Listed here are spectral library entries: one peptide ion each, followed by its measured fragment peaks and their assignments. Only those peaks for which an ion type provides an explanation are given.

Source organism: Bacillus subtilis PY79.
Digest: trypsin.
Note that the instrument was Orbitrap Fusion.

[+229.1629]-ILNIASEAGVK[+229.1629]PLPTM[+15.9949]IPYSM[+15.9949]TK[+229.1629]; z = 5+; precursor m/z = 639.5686
```text
570.383 <100> <b3>
907.512 <53> <y6-CH4SO>
683.468 <49> <b4>
230.171 <47> <whole tag>
971.511 <38> <y6>
754.505 <24> <b5>
647.395 <21> <y4-CH4SO>
376.277 <20> <y1>
477.325 <20> <y2>
456.340 <18> <b2>
514.357 <17> <int GVK[+229.1629]>
823.527 <17> <b6-H2O>
343.255 <17> <b1>
1554.967 <16> <b11>
711.393 <15> <y4>
233.129 <14> <int PY-CO>
346.144 <14> <int PTM[+15.9949]>
1536.960 <11> <b11-H2O>
585.394 <11> <int AGVK[+229.1629]>
655.473 <10> <a4>
810.459 <9> <y5-CH4SO>
560.362 <9> <y3-CH4SO>
328.134 <9> <int PTM[+15.9949]-H2O>
953.498 <8> <y6-H2O>
183.150 <8> <int PL-CO>
841.537 <8> <b6>
1765.102 <7> <b13>
315.260 <6> <a1>
952.569 <6> <b7-H2O>
136.076 <6> <Imm-Y>
874.458 <5> <y5>
459.229 <5> <int LPTM[+15.9949]>
624.362 <5> <y3>
568.404 <5> <int K[+229.1629]PL>
211.145 <5> <int PL>
217.082 <5> <int SE>
542.388 <5> <a3>
261.125 <4> <int PY>
102.055 <4> <Imm-E>
459.314 <4> <y2-H2O>
1098.638 <4> <b9>
1526.971 <4> <a11>
```
P(correct): 99%

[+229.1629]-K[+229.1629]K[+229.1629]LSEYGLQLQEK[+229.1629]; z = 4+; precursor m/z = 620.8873
```text
1493.926 <100> <b7>
1735.078 <40> <b9>
1607.015 <40> <b8>
1579.023 <36> <a8>
1273.849 <27> <b5>
1436.913 <24> <b6>
505.320 <17> <y2>
633.379 <15> <y3>
1408.917 <13> <a6>
376.277 <13> <y1>
1707.082 <12> <a9>
1245.854 <11> <a5>
616.353 <10> <y3-NH3>
1465.937 <8> <a7>
230.171 <8> <whole tag>
615.367 <5> <y3-H2O>
101.071 <3> <Imm-Q>
1144.807 <3> <b4>
857.495 <3> <y5-NH3>
487.310 <2> <y2-H2O>
1057.773 <2> <b3>
856.508 <2> <y5-H2O>
874.521 <2> <y5>
1717.056 <2> <b9-H2O>
242.151 <1> <int LQ>
1475.925 <1> <b7-H2O>
1029.780 <1> <a3>
```
P(correct): 99%

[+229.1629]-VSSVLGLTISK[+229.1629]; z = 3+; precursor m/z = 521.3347
```text
463.310 <100> <y2>
772.480 <93> <b6>
602.374 <66> <b4>
715.458 <40> <b5>
576.394 <33> <y3>
503.305 <29> <b3>
376.277 <26> <y1>
677.442 <25> <y4>
230.171 <21> <whole tag>
968.601 <20> <b8-H2O>
574.379 <17> <a4>
187.145 <13> <int LT-CO>
885.562 <13> <b7>
584.363 <10> <b4-H2O>
986.612 <10> <b8>
329.240 <8> <b1>
254.151 <8> <int GLT-H2O>
744.484 <6> <a6>
416.273 <5> <b2>
485.295 <5> <b3-H2O>
857.568 <5> <a7>
847.548 <5> <y6>
143.118 <5> <int LG-CO>
829.537 <4> <y6-H2O>
215.140 <4> <int LT>
272.162 <4> <int GLT>
301.245 <3> <a1>
475.310 <3> <a3>
197.129 <3> <int LT-H2O>
754.470 <2> <b6-H2O>
687.464 <2> <a5>
171.114 <2> <int LG>
445.300 <2> <y2-H2O>
659.433 <1> <y4-H2O>
790.528 <1> <y5>
```
P(correct): 99%

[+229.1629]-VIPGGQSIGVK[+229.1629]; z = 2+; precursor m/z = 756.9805
```text
329.240 <100> <b1>
1071.637 <98> <y9>
230.171 <79> <whole tag>
442.324 <62> <b2>
532.367 <48> <y3>
301.245 <46> <a1>
376.277 <40> <y1>
414.329 <15> <a2>
732.483 <14> <y5>
1184.722 <12> <y10>
340.163 <12> <int PGGQ>
645.451 <11> <y4>
974.584 <10> <y8>
475.345 <8> <y2>
917.564 <7> <y7>
1038.615 <6> <b9>
1053.620 <6> <y9-H2O>
868.510 <6> <b7>
781.478 <5> <b6>
540.279 <4> <int PGGQSI>
536.321 <4> <y9²⁺>
427.195 <4> <int PGGQS>
1137.687 <3> <b10>
860.546 <3> <y6>
```
P(correct): 99%

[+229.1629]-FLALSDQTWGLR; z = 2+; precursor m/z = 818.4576
```text
230.171 <100> <whole tag>
760.413 <92> <y6>
1635.912 <72> <precursor>
377.240 <72> <b1>
561.362 <60> <b3>
490.325 <51> <b2>
876.506 <44> <b6>
349.245 <41> <a1>
1146.593 <40> <y10>
1259.677 <37> <y11>
674.447 <33> <b4>
175.120 <33> <y1>
1004.565 <23> <b7>
1075.556 <22> <y9>
962.472 <20> <y8>
1105.612 <16> <b8>
743.388 <15> <y6-NH3>
761.480 <14> <b5>
462.330 <14> <a2>
328.199 <12> <y3-NH3>
514.279 <12> <y4-NH3>
158.093 <12> <y1-NH3>
531.306 <12> <y4>
742.402 <9> <y6-H2O>
345.226 <9> <y3>
1087.600 <8> <b8-H2O>
632.354 <7> <y5>
875.439 <7> <y7>
271.178 <6> <y2-NH3>
533.368 <6> <a3>
244.109 <6> <int WG>
976.571 <6> <a7>
185.129 <5> <int LA>
646.452 <5> <a4>
244.094 <4> <int DQ>
1077.615 <4> <a8>
331.126 <4> <int SDQ>
1128.579 <4> <y10-H2O>
615.327 <3> <y5-NH3>
858.413 <3> <y7-NH3>
```
P(correct): 99%

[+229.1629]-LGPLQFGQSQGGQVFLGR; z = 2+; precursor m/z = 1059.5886
```text
230.171 <100> <whole tag>
343.256 <39> <b1>
315.261 <36> <a1>
738.477 <36> <b5>
400.278 <34> <b2>
1233.648 <34> <y12>
1380.713 <30> <y13>
582.422 <25> <a4>
610.417 <18> <b4>
1048.561 <17> <y10>
1070.631 <16> <b8>
885.547 <14> <b6>
175.119 <14> <y1>
833.468 <12> <y8>
1775.936 <11> <y17>
857.552 <11> <a6>
492.295 <11> <y4>
942.568 <10> <b7>
710.481 <10> <a5>
232.141 <9> <y2>
1051.081 <8> <precursor-NH3²⁺>
961.529 <7> <y9>
345.226 <7> <y3>
1157.653 <7> <b9>
497.333 <6> <b3>
1508.774 <6> <y14>
186.088 <6> <int GQ>
158.093 <6> <y1-NH3>
591.365 <5> <y5>
776.446 <5> <y7>
339.203 <5> <int PLQ>
120.081 <5> <Imm-F>
215.115 <5> <y2-NH3>
1399.760 <5> <b12>
944.498 <5> <y9-NH3>
101.071 <5> <Imm-Q>
1216.611 <4> <y12-NH3>
1042.634 <4> <a8>
216.099 <4> <int QS>
1491.743 <4> <y14-NH3>
342.179 <4> <int GGQV>
155.082 <4> <int GP>
268.167 <4> <int GPL>
1176.623 <4> <y11>
328.199 <3> <y3-NH3>
243.110 <3> <int QGG>
1159.599 <3> <y11-NH3>
```
P(correct): 99%